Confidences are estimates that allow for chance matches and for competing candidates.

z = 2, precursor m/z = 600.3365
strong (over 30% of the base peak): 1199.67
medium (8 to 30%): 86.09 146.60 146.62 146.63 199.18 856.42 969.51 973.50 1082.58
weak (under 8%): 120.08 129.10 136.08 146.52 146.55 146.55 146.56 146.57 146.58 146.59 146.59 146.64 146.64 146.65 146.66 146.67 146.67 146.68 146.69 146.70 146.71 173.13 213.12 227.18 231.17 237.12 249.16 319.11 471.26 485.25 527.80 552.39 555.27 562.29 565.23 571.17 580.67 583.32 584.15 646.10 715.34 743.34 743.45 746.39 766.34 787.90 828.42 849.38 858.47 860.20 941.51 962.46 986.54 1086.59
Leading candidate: LLDDNRELLV
Posterior probability: 0.99
Molecular formula: C52H90N14O18
Calculated mass: 1198.6558 Da
Precursor error: +2.2 ppm
Explained intensity: 63%
Bond coverage: 7 of 9
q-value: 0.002
Protein match: Midasin (MDN1, Q9NU22)
Location: 1167-1176
Measured neutral mass: 1198.658 Da
Interpreted peaks: y2 at 231.17; y6 at 743.45; y7 at 858.47; y8 at 973.50; y9 at 1086.59; b2 at 227.18; b7 at 856.42; b8 at 969.51; b8++ at 485.25; b9 at 1082.58; a2 at 199.18; a7 at 828.42; a8 at 941.51; precursor at 1199.67; immonium L/I at 86.09

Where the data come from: The specimen is from Homo sapiens. Recorded for this sample: run type: fraction series; strain: SK-N-MC expressing HLA-A*02:01; material: cells; health: Ewing sarcoma; treatment: untreated; extract: HLA class I peptides (bb7.2 immunoprecipitation); fraction: 4. These peptides were analyzed without prior protease digestion. The instrument in this experiment was Orbitrap Fusion.